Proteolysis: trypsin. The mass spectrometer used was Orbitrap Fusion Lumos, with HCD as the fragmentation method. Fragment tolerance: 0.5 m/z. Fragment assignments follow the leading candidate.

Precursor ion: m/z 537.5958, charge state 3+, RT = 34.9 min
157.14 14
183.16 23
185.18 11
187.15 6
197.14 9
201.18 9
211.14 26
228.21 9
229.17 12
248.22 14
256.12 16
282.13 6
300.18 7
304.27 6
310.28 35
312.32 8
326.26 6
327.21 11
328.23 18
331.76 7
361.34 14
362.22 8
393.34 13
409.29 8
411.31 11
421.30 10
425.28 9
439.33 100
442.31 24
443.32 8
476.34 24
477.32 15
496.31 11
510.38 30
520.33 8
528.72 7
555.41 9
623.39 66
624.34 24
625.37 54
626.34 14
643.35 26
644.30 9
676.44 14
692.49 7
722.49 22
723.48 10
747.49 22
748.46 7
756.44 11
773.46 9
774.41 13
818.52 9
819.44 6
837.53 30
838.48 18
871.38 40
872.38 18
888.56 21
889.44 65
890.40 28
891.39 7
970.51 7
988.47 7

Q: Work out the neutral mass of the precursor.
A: 1609.766 Da = 3 × (m/z − 1.00728).

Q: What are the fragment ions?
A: 623.39 [y_5+], 889.44 [b_7+], 625.37 [b_5-H2O+], 871.38 [b_7-H2O+], 837.53 [y_7+], 890.40 [b_7+ isotope], 643.35 [b_5+], 211.14 [b_2-H2O+], 476.34 [y_4+], 624.34 [y_5+ isotope], 722.49 [y_6+], 838.48 [y_7+ isotope], 872.38 [b_7-H2O+ isotope], 361.34 [y_3+], 248.22 [y_2+], 774.41 [b_6+], 229.17 [b_2+], 756.44 [b_6-H2O+], 496.31 [b_4-H2O+], 723.48 [y_6+ isotope], 201.18 [a_2+], 644.30 [b_5+ isotope], 312.32 [y_5++], 970.51 [b_8-H2O+], 988.47 [b_8+]

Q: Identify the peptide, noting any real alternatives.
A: EVREEMDVFDLTK
Match confidence: 99%
Lower-ranked matches: none close

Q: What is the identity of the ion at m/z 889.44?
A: The peak at m/z 889.44 is the ion b_7+, which here means the first 7 residues (EVREEMD), charge 1+.

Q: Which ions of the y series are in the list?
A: y2, y3, y4, y5, y6 and y7.